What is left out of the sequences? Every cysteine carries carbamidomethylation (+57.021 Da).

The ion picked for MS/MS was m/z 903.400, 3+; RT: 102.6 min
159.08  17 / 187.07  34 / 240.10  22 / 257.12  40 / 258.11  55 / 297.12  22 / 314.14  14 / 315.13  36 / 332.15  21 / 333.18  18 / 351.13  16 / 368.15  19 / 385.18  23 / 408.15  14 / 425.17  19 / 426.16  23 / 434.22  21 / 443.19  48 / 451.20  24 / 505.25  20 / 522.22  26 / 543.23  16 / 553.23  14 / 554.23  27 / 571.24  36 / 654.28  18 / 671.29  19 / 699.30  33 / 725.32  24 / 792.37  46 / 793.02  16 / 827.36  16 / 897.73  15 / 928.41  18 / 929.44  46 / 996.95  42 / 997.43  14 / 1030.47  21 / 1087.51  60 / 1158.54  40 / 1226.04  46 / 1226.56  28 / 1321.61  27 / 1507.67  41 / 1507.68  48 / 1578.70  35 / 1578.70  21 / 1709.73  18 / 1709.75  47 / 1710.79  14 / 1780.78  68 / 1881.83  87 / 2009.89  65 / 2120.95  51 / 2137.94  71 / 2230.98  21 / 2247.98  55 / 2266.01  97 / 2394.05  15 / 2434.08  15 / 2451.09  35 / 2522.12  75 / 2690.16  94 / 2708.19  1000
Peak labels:
mz,ion
159.08,a2
187.07,b2
240.10,b3-H2O
257.12,int(QQ)
258.11,b3
297.12,b4-H2O
314.14,int(GQQ)
315.13,b4
333.18,y3
385.18,int(QQQ)
425.17,b5-H2O
426.16,b5-NH3
434.22,y4
443.19,b5
505.25,y5
553.23,b6-H2O
554.23,b6-NH3
571.24,b6
699.30,b7
792.37,y8
827.36,b8
897.73,precursor-NH3^3
928.41,b9
929.44,y9
996.95,y20-NH3^2
1030.47,y10
1087.51,y11
1158.54,y12
1226.04,y24^2
1321.61,y13
1507.67,y15
1578.70,y16
1709.75,y17
1780.78,y18
1881.83,y19
2009.89,y20
2120.95,y21-NH3
2137.94,y21
2247.98,y22-H2O
2266.01,y22
2394.05,y23
2434.08,y24-NH3
2451.09,y24
2522.12,y25
2708.19,precursor
Best hit: DAAGQQQQTAMAGEYAGTHGTEATGEK
Estimated confidence: 0.99
Mods: none
Monoisotopic mass: 2707.1780 Da
Matched intensity: 85%
Cleavages seen: 20 of 26
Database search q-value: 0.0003
Neutral mass: 2707.178 Da

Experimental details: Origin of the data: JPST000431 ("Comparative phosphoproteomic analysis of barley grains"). Conditions of this sample: organism: Hordeum vulgare; material: seed embryo; extract: phosphopeptide enrichment (HAMMOC). Enzymatic digestion was performed using trypsin. These spectra were measured on TripleTOF 5600.